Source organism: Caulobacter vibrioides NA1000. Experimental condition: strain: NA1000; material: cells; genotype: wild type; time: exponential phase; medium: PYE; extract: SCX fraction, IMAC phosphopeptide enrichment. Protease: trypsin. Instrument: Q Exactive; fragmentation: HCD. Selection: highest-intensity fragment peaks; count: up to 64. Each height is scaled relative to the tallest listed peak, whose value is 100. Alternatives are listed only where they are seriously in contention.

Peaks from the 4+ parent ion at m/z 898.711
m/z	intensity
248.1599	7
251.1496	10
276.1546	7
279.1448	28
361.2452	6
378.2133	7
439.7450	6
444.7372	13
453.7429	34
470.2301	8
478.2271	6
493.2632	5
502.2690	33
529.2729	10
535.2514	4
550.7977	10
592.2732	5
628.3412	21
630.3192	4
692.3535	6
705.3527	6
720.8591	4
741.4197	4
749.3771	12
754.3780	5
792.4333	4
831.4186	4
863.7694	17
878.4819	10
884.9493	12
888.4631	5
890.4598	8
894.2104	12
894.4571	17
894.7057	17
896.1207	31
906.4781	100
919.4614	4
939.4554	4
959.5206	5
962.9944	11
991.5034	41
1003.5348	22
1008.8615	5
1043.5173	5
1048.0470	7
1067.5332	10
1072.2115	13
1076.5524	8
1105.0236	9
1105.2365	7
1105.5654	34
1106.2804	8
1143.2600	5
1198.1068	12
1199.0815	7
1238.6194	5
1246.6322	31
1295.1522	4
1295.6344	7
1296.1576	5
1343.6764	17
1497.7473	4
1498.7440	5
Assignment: [Formyl]-HIVSLRGDPPPGEGGIGGVYVPRADGYANATELTK 0.40
Observed mass: 3590.815 Da
Fragment assignments: 906.4781 = b8 | 991.5034 = y19++ | 453.7429 = b8++ | 502.2690 = b9++ | 1246.6322 = y25++ | 896.1207 = y27+++ | 279.1448 = b2 | 1003.5348 = b9 | 863.7694 = y26+++ | 1343.6764 = y27++ | 894.7057 = precursor-NH3++++ M+1 | 894.4571 = precursor-NH3++++ | 444.7372 = b8-H2O++ | 1072.2115 = y32+++ | 884.9493 = y16++ | 1198.1068 = y24++ | 894.2104 = precursor-H2O++++ | 749.3771 = b15++ | 962.9944 = y18++ | 878.4819 = a8 | 251.1496 = a2 | 550.7977 = b10++ | 1067.5332 = y10 | 1076.5524 = y21++ | 378.2133 = b3 | 1105.2365 = y33+++ | 1048.0470 = y20++ | 248.1599 = y2 | 478.2271 = PPPGE internal | 361.2452 = y3 | 705.3527 = y13++ | 692.3535 = b13++ | 888.4631 = b8-H2O | 493.2632 = b9-H2O++ | 1498.7440 = y30-H2O++ | 1295.1522 = y26++ | 1497.7473 = b15 | 535.2514 = PPPGEG internal | 720.8591 = b14++ | 831.4186 = y25+++